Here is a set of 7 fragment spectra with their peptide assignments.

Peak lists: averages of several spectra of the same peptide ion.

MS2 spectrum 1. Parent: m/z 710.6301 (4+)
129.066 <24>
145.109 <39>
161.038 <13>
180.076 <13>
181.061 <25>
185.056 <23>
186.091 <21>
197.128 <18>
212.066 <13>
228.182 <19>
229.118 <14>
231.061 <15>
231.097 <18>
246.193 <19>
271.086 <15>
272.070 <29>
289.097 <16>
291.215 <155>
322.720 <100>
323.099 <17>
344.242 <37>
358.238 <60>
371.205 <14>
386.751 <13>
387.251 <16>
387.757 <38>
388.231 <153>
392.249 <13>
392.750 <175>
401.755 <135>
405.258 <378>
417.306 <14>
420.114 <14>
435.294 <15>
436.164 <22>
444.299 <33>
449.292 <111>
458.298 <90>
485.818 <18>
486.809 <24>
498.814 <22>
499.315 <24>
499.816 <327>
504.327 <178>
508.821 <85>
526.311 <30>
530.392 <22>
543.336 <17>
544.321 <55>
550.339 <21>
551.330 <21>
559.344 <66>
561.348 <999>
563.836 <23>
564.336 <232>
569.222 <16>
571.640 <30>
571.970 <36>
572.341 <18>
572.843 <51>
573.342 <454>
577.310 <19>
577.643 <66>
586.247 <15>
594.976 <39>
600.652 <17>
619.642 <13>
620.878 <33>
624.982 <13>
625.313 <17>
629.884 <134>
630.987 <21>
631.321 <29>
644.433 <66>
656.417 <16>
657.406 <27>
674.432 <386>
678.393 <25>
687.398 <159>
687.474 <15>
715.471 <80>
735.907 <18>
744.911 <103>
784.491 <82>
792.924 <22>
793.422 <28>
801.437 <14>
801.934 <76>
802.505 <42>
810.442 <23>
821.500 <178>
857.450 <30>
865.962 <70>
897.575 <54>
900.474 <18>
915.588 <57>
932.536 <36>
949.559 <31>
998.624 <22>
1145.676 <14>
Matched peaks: 291.215 -> y1, 405.258 -> y2, 504.327 -> y3, 561.348 -> y4, 674.432 -> y5, 821.500 -> y6, 949.559 -> y7, 417.306 -> b1, 530.392 -> b2, 644.433 -> b3, 322.720 -> b3^2, 715.471 -> b4, 358.238 -> b4^2, 802.505 -> b5, 401.755 -> b5^2, 915.588 -> b6, 458.298 -> b6^2, 508.821 -> b7^2, 1145.676 -> b8, 573.342 -> b8^2, 629.884 -> b9^2, 687.398 -> b10^2, 744.911 -> b11^2, 801.934 -> b12^2, 865.962 -> b13^2, 387.251 -> y2-H2O, 388.231 -> y2-NH3, 543.336 -> y4-H2O, 544.321 -> y4-NH3, 657.406 -> y5-NH3, 932.536 -> y7-NH3, 784.491 -> b5-H2O, 392.750 -> b5-H2O^2, 897.575 -> b6-H2O, 449.292 -> b6-H2O^2, 998.624 -> b7-H2O, 499.816 -> b7-H2O^2, 564.336 -> b8-H2O^2, 620.878 -> b9-H2O^2, 678.393 -> b10-H2O^2, 735.907 -> b11-H2O^2, 792.924 -> b12-H2O^2, 793.422 -> b12-NH3^2, 857.450 -> b13-NH3^2, 687.474 -> a4, 186.091 -> NA internal, 229.118 -> LD internal, 231.061 -> DD internal, 231.097 -> TE internal, 289.097 -> QC[Carbamidomethyl] internal, 436.164 -> C[Carbamidomethyl]QF internal, 145.109 -> tag ion
ID: [iTRAQ4plex]-K[iTRAQ4plex]LNASLTELDDNQC[Carbamidomethyl]QFLGVNK[iTRAQ4plex] (confidence 99%)

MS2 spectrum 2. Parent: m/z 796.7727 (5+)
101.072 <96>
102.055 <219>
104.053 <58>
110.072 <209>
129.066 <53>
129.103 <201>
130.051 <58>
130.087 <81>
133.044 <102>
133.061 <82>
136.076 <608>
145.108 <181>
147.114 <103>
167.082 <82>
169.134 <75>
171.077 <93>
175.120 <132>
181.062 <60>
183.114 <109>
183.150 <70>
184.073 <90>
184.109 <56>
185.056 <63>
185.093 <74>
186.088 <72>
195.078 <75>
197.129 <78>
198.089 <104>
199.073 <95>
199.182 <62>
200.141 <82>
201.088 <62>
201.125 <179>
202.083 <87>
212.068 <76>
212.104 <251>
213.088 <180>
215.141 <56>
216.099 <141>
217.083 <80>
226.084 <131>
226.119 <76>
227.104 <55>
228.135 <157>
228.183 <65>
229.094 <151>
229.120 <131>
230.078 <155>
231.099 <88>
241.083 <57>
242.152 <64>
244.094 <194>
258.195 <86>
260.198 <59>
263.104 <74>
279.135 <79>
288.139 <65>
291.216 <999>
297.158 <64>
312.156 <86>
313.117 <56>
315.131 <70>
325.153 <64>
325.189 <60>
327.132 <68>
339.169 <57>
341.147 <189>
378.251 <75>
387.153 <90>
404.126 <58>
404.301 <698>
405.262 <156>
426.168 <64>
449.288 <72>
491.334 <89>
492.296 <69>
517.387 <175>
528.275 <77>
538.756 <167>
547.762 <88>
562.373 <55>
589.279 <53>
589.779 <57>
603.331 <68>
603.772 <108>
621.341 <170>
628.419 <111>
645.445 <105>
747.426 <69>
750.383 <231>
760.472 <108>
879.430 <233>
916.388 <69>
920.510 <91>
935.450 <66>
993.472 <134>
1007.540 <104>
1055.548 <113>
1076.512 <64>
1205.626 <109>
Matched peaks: 291.216 -> y1, 404.301 -> y2, 517.387 -> y3, 645.445 -> y4, 760.472 -> y5, 920.510 -> y6, 1007.540 -> y7, 258.195 -> b1, 405.262 -> b2, 492.296 -> b3, 621.341 -> b4, 750.383 -> b5, 879.430 -> b6, 993.472 -> b7, 628.419 -> y4-NH3, 603.331 -> b4-H2O, 1076.512 -> b8-H2O, 315.131 -> AEN internal, 325.189 -> LNP internal, 341.147 -> PNE internal, 404.126 -> C[Carbamidomethyl]DQ internal, 101.072 -> imm. Q, 102.055 -> imm. E, 110.072 -> imm. H, 133.044 -> imm. C(cam), 145.108 -> tag ion
ID: [iTRAQ4plex]-IFSEEENTEVESAENNHTNSLNPNESC[Carbamidomethyl]DQIIK[iTRAQ4plex] (confidence 90%)

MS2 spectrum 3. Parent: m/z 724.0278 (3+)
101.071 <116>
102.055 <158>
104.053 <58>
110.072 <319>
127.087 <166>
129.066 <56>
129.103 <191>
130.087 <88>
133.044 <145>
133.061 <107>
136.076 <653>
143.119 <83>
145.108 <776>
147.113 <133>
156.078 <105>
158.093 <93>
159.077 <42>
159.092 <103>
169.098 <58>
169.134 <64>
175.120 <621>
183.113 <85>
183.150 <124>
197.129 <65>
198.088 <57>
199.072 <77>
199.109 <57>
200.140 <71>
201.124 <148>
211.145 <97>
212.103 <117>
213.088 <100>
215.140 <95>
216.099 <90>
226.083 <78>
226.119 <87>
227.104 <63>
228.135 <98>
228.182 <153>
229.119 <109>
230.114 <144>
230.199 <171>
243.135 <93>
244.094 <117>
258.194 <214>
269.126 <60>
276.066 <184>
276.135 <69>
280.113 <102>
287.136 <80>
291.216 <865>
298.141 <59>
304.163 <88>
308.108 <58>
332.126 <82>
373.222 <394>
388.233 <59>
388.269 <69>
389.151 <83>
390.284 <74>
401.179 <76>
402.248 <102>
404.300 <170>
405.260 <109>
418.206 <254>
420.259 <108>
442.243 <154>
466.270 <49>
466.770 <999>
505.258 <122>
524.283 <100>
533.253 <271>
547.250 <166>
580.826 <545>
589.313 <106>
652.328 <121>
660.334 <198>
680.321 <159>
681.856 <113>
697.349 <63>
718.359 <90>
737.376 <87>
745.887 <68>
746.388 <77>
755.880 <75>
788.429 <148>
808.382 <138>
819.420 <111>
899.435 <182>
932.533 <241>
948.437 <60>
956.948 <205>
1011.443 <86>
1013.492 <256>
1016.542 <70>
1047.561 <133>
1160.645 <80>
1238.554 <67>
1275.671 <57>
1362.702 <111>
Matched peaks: 175.120 -> y1, 304.163 -> y2, 418.206 -> y3, 547.250 -> y4, 660.334 -> y5, 932.533 -> y6, 466.770 -> y6^2, 1047.561 -> y7, 524.283 -> y7^2, 1160.645 -> y8, 580.826 -> y8^2, 1275.671 -> y9, 1362.702 -> y10, 681.856 -> y10^2, 745.887 -> y11^2, 819.420 -> y12^2, 899.435 -> y13^2, 956.948 -> y14^2, 258.194 -> b1, 373.222 -> b2, 533.253 -> b3, 680.321 -> b4, 808.382 -> b5, 1238.554 -> b9, 755.880 -> b10^2, 158.093 -> y1-NH3, 287.136 -> y2-NH3, 401.179 -> y3-NH3, 737.376 -> y11-NH3^2, 948.437 -> y14-NH3^2, 230.199 -> a1, 505.258 -> a3, 652.328 -> a4, 718.359 -> precursor-NH3^3, 198.088 -> QS-H2O internal, 201.124 -> DI-CO internal, 215.140 -> LE-CO internal, 216.099 -> QS internal, 226.083 -> EN-H2O internal, 229.119 -> DI internal, 243.135 -> LE internal, 244.094 -> EN internal, 276.066 -> DC[Carbamidomethyl] internal, 276.135 -> FQ internal, 280.113 -> C[Carbamidomethyl]F-CO internal, 308.108 -> C[Carbamidomethyl]F internal, 388.233 -> DK[iTRAQ4plex] internal, 101.071 -> imm. Q, 102.055 -> imm. E, 133.044 -> imm. C(cam), 145.108 -> tag ion, 746.388 -> y11^2 isotope
ID: [iTRAQ4plex]-IDC[Carbamidomethyl]FQSDIDK[iTRAQ4plex]LENER (confidence 99%)

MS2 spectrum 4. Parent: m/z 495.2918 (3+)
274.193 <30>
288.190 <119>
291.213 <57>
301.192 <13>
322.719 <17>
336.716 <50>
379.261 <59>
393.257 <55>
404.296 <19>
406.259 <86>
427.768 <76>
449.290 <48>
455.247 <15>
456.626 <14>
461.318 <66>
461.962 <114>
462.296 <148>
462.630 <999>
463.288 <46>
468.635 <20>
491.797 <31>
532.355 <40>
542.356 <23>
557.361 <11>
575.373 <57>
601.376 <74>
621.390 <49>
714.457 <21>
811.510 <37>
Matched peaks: 291.213 -> y1, 404.296 -> y2, 461.318 -> y3, 532.355 -> y4, 455.247 -> y7^2, 575.373 -> b3, 288.190 -> b3^2, 336.716 -> b4^2, 393.257 -> b5^2, 601.376 -> y5-H3PO4, 301.192 -> y5-H3PO4^2, 714.457 -> y6-H3PO4, 811.510 -> y7-H3PO4, 406.259 -> y7-H3PO4^2, 557.361 -> b3-H2O, 427.768 -> b6-H3PO4^2, 463.288 -> b7-H3PO4^2, 491.797 -> b8-H3PO4^2, 462.630 -> precursor-H3PO4^3
ID: [iTRAQ4plex]-K[iTRAQ4plex]SAPIS[Phospho]AGIK[iTRAQ4plex] (confidence 99%)

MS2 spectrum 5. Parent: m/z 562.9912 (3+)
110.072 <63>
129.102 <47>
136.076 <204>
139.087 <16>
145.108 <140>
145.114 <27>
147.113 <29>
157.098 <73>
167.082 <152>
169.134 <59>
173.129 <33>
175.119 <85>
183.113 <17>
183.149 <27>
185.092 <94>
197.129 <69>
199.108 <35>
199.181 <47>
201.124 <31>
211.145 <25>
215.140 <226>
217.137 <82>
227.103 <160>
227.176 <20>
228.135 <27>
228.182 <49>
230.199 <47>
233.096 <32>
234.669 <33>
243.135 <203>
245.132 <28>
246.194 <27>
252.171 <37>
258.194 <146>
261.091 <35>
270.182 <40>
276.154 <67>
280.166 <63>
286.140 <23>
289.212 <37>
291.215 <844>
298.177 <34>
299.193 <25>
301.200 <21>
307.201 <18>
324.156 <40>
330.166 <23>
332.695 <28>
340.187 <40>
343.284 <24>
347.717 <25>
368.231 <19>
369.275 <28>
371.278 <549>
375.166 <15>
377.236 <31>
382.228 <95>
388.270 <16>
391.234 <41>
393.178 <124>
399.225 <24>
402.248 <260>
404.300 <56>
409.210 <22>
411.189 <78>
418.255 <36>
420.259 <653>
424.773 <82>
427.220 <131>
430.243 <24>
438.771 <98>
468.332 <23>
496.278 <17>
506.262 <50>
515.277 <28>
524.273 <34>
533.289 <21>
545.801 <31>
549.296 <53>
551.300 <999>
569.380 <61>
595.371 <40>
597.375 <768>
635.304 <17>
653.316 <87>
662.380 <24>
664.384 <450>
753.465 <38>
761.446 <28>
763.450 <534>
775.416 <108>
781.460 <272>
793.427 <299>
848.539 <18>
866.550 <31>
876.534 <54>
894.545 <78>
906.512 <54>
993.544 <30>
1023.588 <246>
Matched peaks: 291.215 -> y1, 420.259 -> y2, 551.300 -> y3, 276.154 -> y3^2, 664.384 -> y4, 332.695 -> y4^2, 793.427 -> y5, 906.512 -> y6, 993.544 -> y7, 545.801 -> y8^2, 258.194 -> b1, 371.278 -> b2, 468.332 -> b3, 597.375 -> b4, 781.460 -> b6, 894.545 -> b7, 1023.588 -> b8, 402.248 -> y2-H2O, 533.289 -> y3-H2O, 775.416 -> y5-H2O, 763.450 -> b6-H2O, 876.534 -> b7-H2O, 230.199 -> a1, 343.284 -> a2, 569.380 -> a4, 753.465 -> a6, 866.550 -> a7, 157.098 -> PS-CO internal, 167.082 -> PS-H2O internal, 173.129 -> SI-CO internal, 183.113 -> SI-H2O internal, 183.149 -> LP-CO internal, 185.092 -> PS internal, 199.108 -> PE-CO internal, 201.124 -> SI internal, 211.145 -> LP internal, 215.140 -> IE-CO internal, 217.137 -> IM-CO internal, 227.103 -> PE internal, 233.096 -> ME-CO internal, 243.135 -> IE internal, 245.132 -> IM internal, 261.091 -> ME internal, 280.166 -> PSI-H2O internal, 298.177 -> PSI internal, 324.156 -> PEP internal, 330.166 -> SIE internal, 340.187 -> LPE internal, 411.189 -> PEPS internal, 427.220 -> EPSI internal, 524.273 -> PEPSI internal, 653.316 -> PEPSIE internal, 145.108 -> tag ion
ID: [iTRAQ4plex]-LLPEPSIEIMEK[iTRAQ4plex] (confidence 99%)

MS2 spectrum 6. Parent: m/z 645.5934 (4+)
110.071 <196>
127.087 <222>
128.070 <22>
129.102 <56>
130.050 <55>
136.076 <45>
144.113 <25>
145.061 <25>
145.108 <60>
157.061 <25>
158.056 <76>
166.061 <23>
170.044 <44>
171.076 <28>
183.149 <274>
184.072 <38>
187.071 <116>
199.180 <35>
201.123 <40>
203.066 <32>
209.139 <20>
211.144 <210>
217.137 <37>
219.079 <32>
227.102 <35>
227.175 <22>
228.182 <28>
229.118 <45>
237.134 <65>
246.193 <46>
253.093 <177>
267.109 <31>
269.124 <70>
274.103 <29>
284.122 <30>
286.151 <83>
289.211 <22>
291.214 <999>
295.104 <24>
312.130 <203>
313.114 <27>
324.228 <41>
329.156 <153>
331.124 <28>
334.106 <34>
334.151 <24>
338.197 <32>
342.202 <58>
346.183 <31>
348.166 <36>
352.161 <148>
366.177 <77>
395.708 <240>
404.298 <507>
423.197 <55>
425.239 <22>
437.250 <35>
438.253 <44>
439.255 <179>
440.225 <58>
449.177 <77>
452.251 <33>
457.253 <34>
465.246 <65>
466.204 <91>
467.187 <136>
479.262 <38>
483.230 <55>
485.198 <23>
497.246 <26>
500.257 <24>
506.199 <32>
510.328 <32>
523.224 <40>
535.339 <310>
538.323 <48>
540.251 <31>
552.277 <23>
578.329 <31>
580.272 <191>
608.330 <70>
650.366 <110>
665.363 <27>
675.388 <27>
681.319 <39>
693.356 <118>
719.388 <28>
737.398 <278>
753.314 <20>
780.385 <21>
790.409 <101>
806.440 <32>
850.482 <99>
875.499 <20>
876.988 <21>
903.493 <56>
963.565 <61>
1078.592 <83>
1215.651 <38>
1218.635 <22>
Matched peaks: 291.214 -> y1, 404.298 -> y2, 535.339 -> y3, 650.366 -> y4, 737.398 -> y5, 850.482 -> y6, 963.565 -> y7, 1078.592 -> y8, 1215.651 -> y9, 608.330 -> y9^2, 876.988 -> y14^2, 719.388 -> y5-H2O, 681.319 -> b4-NH3, 284.122 -> GEP internal, 324.228 -> PLI internal, 334.106 -> SDM internal, 342.202 -> LID internal, 352.161 -> DVH internal, 366.177 -> HDL internal, 439.255 -> PLID internal, 465.246 -> IDVH internal, 467.187 -> DVHD internal, 479.262 -> HDLI internal, 538.323 -> PLIDV internal, 675.388 -> PLIDVH internal, 110.071 -> imm. H, 145.108 -> tag ion
ID: [iTRAQ4plex]-K[iTRAQ4plex]GS[Phospho]GEPLIDVHDLISDMIK[iTRAQ4plex] (confidence 99%)

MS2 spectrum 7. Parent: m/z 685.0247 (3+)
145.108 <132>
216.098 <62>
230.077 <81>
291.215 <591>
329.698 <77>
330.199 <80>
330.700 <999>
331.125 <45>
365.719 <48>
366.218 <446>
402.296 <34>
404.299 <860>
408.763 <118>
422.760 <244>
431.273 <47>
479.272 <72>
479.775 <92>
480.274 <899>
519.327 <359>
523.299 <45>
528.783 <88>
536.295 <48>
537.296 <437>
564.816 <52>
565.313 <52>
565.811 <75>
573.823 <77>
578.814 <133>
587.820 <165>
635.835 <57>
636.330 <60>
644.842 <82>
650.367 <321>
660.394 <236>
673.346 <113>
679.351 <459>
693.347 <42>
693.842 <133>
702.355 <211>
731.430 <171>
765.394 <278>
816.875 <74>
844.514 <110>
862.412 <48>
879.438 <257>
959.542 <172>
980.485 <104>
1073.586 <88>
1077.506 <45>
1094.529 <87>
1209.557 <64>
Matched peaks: 291.215 -> y1, 404.299 -> y2, 519.327 -> y3, 650.367 -> y4, 765.394 -> y5, 879.438 -> y6, 980.485 -> y7, 1094.529 -> y8, 1209.557 -> y9, 660.394 -> b3, 330.700 -> b3^2, 731.430 -> b4, 366.218 -> b4^2, 844.514 -> b5, 422.760 -> b5^2, 959.542 -> b6, 480.274 -> b6^2, 1073.586 -> b7, 537.296 -> b7^2, 587.820 -> b8^2, 644.842 -> b9^2, 702.355 -> b10^2, 862.412 -> y6-NH3, 1077.506 -> y8-NH3, 528.783 -> b7-NH3^2, 578.814 -> b8-H2O^2, 635.835 -> b9-H2O^2, 636.330 -> b9-NH3^2, 693.347 -> b10-H2O^2, 693.842 -> b10-NH3^2, 816.875 -> b12-NH3^2, 679.351 -> precursor-NH3^3, 216.098 -> NT internal, 230.077 -> DN internal, 331.125 -> DNT internal, 145.108 -> tag ion
ID: [iTRAQ4plex]-K[iTRAQ4plex]QDALDNTNDMDLK[iTRAQ4plex] (confidence 99%)

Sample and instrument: The sample under study is from Plasmodium falciparum. The data were collected using HCD fragmentation.